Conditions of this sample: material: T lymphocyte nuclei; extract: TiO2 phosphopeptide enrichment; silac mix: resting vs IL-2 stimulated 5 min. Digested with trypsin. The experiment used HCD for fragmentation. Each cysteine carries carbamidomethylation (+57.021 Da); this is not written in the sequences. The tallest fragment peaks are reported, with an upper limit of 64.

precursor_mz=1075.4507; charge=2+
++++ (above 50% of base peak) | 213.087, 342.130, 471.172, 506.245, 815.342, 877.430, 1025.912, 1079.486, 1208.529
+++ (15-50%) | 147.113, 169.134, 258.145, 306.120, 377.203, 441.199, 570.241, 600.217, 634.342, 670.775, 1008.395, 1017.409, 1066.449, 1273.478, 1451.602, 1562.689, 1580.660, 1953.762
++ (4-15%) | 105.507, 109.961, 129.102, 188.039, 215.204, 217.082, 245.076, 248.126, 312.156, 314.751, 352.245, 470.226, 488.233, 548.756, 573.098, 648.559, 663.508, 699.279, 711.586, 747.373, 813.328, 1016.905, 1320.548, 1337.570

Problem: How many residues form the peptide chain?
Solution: Residue count: 18.

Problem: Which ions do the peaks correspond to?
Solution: 147.113 (y1 +K), 377.203 (y3 +TE), 506.245 (y4 +E), 634.342 (y5 +K), 877.430 (y7 +NE), 1079.486 (y9 +SD), 1208.529 (y10 +E), 1337.570 (y11 +E), 1451.602 (y12 +N), 1580.660 (y13 +E), 1953.762 (y16 +DEE), 1025.912 (y17++ +P), 312.156 (b3 +VPD), 441.199 (b4 +E), 570.241 (b5 +E), 699.279 (b6 +E), 813.328 (b7 +N), 1273.478 (b11), 129.102 (y1-H2O), 258.145 (y2-H2O), 488.233 (y4-H2O), 1320.548 (y11-NH3), 1016.905 (y17-H2O++), 1017.409 (y17-NH3++), 169.134 (a2), 1066.449 (precursor-H2O++), 213.087 (internal-PD), 217.082 (internal-ES), 245.076 (internal-DE), 342.130 (internal-PDE), 471.172 (internal-PDEE), 600.217 (internal-PDEEE)

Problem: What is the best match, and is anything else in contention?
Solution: VPDEEENEESDNEKETEK (confidence 0.99)

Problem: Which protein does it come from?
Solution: DNA topoisomerase 2-alpha (TOP2A, P11388), residues 1097 to 1114.

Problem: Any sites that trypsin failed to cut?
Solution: 1: after K14.

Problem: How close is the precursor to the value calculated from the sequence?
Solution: Calculation gives m/z 1075.4482, hence an error of +2.3 ppm.